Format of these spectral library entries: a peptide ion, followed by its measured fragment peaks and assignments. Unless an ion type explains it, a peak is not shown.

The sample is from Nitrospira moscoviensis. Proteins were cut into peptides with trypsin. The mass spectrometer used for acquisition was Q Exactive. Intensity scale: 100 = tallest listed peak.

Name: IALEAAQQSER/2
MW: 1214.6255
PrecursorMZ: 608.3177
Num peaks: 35
84.045 6 immonium E-H2O
86.097 100 immonium L/I
101.071 10 immonium Q
112.087 4 immonium R-NH3
129.114 2 immonium R
157.107 2 y1-H2O
157.133 46 a2
158.092 4 y1-NH3
175.118 23 y1
185.128 73 b2
200.102 3 AQ internal
215.138 25 LE-CO internal
225.123 3 LE-H2O internal
243.132 22 LE internal
271.138 2 AAQ internal
296.159 3 ALE-H2O internal
298.211 10 b3
304.160 4 y2
314.169 15 ALE internal
385.207 8 ALEA internal
391.192 8 y3
399.255 2 a4
427.250 3 b4
501.241 2 y4-H2O
502.225 3 y4-NH3
519.252 10 y4
629.292 2 y5-H2O
630.285 4 y5-NH3
647.309 15 y5
718.344 31 y6
772.348 5 y7-NH3
789.380 52 y7
918.422 40 y8
1031.507 24 y9
1102.545 13 y10
Certainty: high

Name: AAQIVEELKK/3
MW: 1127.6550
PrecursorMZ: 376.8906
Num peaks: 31
84.045 24 immonium E-H2O
84.081 49 immonium K-NH3
86.097 100 immonium L/I
101.071 37 immonium Q
101.107 3 immonium K
102.055 10 immonium E
115.086 86 a2
129.102 85 y1-H2O
130.086 19 y1-NH3
143.081 39 b2
147.112 27 y1
194.648 3 y3++
250.163 3 y4-H2O++
257.196 5 y2-H2O
271.138 11 b3
275.206 18 y2
313.184 4 AQI internal
314.685 8 y5-H2O++
358.158 11 VEE internal
372.175 3 EEL internal
373.225 11 y6++
388.290 10 y3
471.242 7 IVEE internal
484.787 7 y8-H2O++
485.286 11 y8-NH3++
499.319 4 y4-H2O
517.333 13 y4
628.364 7 y5-H2O
646.374 27 y5
745.441 24 y6
858.527 6 y7
Certainty: high

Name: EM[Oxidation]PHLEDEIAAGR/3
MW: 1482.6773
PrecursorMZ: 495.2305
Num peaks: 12
104.053 14 immonium M
110.071 19 immonium H
158.092 17 y1-NH3
175.118 37 y1
213.086 9 b2-CH4SO
215.114 14 y2-NH3
232.140 19 y2
259.074 9 b2-H2O
303.178 40 y3
374.214 100 y4
487.298 17 y5
616.347 15 y6
Certainty: high